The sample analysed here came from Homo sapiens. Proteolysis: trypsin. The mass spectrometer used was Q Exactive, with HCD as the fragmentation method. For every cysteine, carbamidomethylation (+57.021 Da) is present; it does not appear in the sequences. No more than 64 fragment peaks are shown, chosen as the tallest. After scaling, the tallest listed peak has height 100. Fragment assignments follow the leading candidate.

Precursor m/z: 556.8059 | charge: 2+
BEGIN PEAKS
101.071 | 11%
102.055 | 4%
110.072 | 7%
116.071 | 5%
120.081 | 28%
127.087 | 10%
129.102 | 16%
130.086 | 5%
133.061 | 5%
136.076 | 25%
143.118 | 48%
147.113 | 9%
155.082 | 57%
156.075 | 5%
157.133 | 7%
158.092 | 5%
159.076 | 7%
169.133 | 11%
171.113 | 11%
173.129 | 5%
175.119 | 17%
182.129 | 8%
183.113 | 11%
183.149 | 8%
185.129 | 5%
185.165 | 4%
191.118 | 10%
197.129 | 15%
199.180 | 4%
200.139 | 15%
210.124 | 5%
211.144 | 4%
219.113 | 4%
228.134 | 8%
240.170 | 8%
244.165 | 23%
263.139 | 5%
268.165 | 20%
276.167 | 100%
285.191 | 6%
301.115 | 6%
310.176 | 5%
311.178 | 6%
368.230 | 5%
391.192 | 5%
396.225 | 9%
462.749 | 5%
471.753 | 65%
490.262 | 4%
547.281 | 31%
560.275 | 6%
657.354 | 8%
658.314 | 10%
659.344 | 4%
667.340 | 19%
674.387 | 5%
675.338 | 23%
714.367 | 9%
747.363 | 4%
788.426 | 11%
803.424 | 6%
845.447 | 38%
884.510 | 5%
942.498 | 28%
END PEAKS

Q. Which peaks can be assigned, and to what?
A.
175.119  y1+
276.167  y2+
391.192  y3+
490.262  y4+
547.281  y5+
675.338  y6+
788.426  y7+
845.447  y8+
942.498  y9+
471.753  y9++
171.113  b2+
268.165  b3+
158.092  y1-NH3+
658.314  y6-NH3+
462.749  y9-H2O++
143.118  a2+
240.170  a3+
127.087  int PG-CO
155.082  int PG
183.149  int IP-CO
211.144  int IP
396.225  int PGLQ
101.071  Imm-Q

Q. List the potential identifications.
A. GIPGLQGVDTR
How sure: 99%

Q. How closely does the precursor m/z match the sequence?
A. The theoretical m/z is 556.8066, which gives an error of -1.2 ppm.

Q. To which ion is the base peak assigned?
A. Assignment for m/z 276.167: y2+, i.e. the last 2 residues (TR), charge 1+.

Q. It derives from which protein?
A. Multifunctional protein CAD (CAD, P27708), residues 112 to 122.

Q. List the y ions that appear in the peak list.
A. y1, y2, y3, y4, y5, y6, y7, y8 and y9.